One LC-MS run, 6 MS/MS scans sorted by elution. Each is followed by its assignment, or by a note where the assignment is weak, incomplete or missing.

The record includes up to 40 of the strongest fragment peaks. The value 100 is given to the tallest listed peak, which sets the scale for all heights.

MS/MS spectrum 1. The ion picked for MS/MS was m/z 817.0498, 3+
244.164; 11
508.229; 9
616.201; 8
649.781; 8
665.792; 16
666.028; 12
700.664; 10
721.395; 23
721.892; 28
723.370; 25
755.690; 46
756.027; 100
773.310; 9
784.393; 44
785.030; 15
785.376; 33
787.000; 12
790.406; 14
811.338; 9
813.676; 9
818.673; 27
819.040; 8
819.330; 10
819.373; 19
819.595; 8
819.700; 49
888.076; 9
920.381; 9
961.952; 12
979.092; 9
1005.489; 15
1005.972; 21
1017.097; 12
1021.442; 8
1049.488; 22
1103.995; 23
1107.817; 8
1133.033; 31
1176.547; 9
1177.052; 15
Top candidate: PSPASSQEGS[+79.9663]PQLQHHSSGILPK
Certainty: possible, 50%
Could also be: PSPAS[+79.9663]SQEGSPQLQHHSSGILPK [unlikely, 10%]; PSPASS[+79.9663]QEGSPQLQHHSSGILPK [unlikely, 5%]; PSPASSQEGSPQLQHHS[+79.9663]SGILPK [unlikely, 5%]
Fragment annotation for the first candidate: 244.164 y2 | 721.395 y13++ | 721.892 y13++ M+1 | 755.690 y21+++ | 756.027 y21+++ M+1 | 784.393 precursor-H3PO4+++ | 961.952 y17++ | 1133.033 y21++ | 1176.547 y22++ | 1177.052 y22++ M+1

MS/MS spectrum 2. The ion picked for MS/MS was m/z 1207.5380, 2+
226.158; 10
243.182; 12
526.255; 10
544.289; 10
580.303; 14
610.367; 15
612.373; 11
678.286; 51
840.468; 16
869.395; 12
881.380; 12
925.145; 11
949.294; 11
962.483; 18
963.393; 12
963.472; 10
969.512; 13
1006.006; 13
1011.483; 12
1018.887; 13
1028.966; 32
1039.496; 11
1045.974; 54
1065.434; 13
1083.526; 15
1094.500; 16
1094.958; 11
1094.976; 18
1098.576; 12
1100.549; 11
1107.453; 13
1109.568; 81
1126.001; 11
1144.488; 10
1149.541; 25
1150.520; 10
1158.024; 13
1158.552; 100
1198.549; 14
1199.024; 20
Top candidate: KPS[+79.9663]GLN[+0.9840]GEASKS[+79.9663]QEMVHLVNK
Certainty: possible, 45%
Fragment annotation: 226.158 b2 | 580.303 b6-H3PO4 | 610.367 y5 | 678.286 b6 | 840.468 y7 | 962.483 y18-H3PO4++ | 969.512 y8 | 1011.483 y18++ | 1045.974 y19-H3PO4++ | 1094.500 y20-H3PO4++ | 1094.976 y19++ | 1126.001 b20-NH3++ | 1150.520 b11 | 1158.552 precursor-H3PO4++ | 1198.549 precursor-H2O++ | 1199.024 precursor-NH3++

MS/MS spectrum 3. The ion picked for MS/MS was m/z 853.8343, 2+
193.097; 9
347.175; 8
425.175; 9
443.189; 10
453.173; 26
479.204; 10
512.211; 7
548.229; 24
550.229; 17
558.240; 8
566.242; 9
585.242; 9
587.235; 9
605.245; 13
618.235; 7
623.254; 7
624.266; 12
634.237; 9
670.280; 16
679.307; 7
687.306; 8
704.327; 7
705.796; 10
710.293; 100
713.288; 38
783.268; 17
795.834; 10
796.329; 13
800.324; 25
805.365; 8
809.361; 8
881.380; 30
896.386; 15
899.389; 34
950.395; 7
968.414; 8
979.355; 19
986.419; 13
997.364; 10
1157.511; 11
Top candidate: GYYS[+79.9663]PYSVSGSGSTAGS
Certainty: probable, 95%
Error: +1.9 ppm | Backbone bonds with an ion: 6 of 16 | From protein: Plectin (PLEC, Q15149) | Cleavage: one end was not made by the enzyme
Fragment annotation: 193.097 a2 | 453.173 b4-H3PO4 | 479.204 y6 | 548.229 y7-H2O | 550.229 b5-H3PO4 | 566.242 y7 | 605.245 y8-H2O | 623.254 y8 | 710.293 y9 | 713.288 b6-H3PO4 | 800.324 b7-H3PO4 | 809.361 y10 | 896.386 y11 | 899.389 b8-H3PO4 | 979.355 b8-H2O | 986.419 b9-H3PO4 | 997.364 b8

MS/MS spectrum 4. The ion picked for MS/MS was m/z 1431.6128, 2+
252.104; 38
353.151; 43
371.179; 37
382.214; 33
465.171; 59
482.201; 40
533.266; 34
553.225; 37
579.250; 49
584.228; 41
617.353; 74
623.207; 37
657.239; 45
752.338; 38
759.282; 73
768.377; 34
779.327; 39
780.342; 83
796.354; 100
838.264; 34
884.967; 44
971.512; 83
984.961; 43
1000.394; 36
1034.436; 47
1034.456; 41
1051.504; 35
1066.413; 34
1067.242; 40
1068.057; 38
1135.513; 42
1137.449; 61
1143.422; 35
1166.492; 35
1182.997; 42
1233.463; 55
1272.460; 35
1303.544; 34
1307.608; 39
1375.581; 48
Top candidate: AGQNQPAEPDASAC[+57.0215]TPES[+79.9663]PQEELLSR
Certainty: possible, 45%
Could also be: AGQNQPAEPDASAC[+57.0215]T[+79.9663]PESPQEELLSR [unlikely, 10%]
Fragment annotation for the first candidate: 353.151 b4-H2O | 482.201 b5-NH3 | 579.250 b6-NH3 | 617.353 y5 | 779.327 b8-NH3 | 796.354 b8 | 971.512 y8 | 984.961 y18-H3PO4++ | 1166.492 b12 | 1303.544 y23++

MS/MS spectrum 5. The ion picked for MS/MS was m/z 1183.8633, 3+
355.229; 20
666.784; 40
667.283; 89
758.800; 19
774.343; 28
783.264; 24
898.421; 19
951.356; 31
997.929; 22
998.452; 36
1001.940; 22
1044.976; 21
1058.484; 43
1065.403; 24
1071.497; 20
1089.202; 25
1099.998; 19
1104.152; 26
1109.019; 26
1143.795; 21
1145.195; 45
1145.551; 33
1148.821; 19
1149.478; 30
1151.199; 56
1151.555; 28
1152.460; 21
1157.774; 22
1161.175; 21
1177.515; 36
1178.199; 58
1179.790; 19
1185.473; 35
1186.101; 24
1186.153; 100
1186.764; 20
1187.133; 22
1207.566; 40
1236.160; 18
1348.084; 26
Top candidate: LQLGTS[+79.9663]QEGQGQTASHGELLTPVAGGPAAGC[+57.0215]C[+57.0215]C[+57.0215]R selected as M+1
Certainty: unlikely, 20%
Could also be: LQLGTSQEGQGQTAS[+79.9663]HGELLTPVAGGPAAGC[+57.0215]C[+57.0215]C[+57.0215]R selected as M+1 [unlikely, 20%]; LQLGTSQEGQGQT[+79.9663]ASHGELLTPVAGGPAAGC[+57.0215]C[+57.0215]C[+57.0215]R selected as M+1 [unlikely, 10%]; LQLGT[+79.9663]SQEGQGQTASHGELLTPVAGGPAAGC[+57.0215]C[+57.0215]C[+57.0215]R selected as M+1 [unlikely, 5%]
Fragment annotation for the first candidate: 355.229 b3 | 666.784 y13++ | 667.283 y13++ M+1 | 783.264 y6 | 951.356 y8 | 1001.940 b19++ | 1058.484 b20++ | 1065.403 y10 | 1099.998 b21-H2O++ | 1109.019 b21++ | 1177.515 precursor-H2O+++

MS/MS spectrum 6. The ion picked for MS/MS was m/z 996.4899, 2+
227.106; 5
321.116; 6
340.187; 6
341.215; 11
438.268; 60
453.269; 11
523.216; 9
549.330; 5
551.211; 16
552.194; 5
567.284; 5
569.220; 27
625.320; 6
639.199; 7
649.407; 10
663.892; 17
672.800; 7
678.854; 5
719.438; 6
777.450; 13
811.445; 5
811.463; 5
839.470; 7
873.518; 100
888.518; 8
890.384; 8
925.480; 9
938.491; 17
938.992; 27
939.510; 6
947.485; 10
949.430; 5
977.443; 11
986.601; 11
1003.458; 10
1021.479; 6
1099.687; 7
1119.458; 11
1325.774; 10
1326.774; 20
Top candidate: GDTS[+79.9663]PEPELLPGAPLPPPK
Certainty: probable, 85%
Could also be: GDT[+79.9663]SPEPELLPGAPLPPPK [unlikely, 5%]
Error: -0.0 ppm | Backbone bonds with an ion: 7 of 18 | From protein: Eukaryotic translation initiation factor 3 subunit G (EIF3G, O75821) | Cleavage: one end was not made by the enzyme
Fragment annotation for the first candidate: 340.187 int(PEL) | 341.215 y3 | 438.268 y4 | 453.269 int(PELL) | 569.220 b6-H3PO4 | 719.438 y7 | 873.518 y9 | 947.485 precursor-H3PO4++ | 986.601 y10 | 1021.479 b10-H3PO4 | 1099.687 y11 | 1119.458 b10 | 1325.774 y13

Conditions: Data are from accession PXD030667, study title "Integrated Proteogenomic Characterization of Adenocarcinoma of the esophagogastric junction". The sample was sourced from Homo sapiens. The peptides result from digestion with trypsin. Analysis was carried out on autoflex.